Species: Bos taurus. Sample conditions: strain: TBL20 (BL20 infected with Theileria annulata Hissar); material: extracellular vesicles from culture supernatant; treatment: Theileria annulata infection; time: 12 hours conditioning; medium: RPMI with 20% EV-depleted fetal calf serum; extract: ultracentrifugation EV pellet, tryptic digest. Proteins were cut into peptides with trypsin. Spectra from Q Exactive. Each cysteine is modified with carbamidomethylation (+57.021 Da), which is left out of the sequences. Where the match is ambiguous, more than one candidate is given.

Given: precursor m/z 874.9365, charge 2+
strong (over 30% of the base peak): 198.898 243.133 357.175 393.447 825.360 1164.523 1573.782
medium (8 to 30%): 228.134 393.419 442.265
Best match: LENLVQQVSAEDFEK
Certainty: 60%
Also possible: something else, 40%
Peak labels: 243.133 is b2 | 357.175 is b3 | 825.360 is y7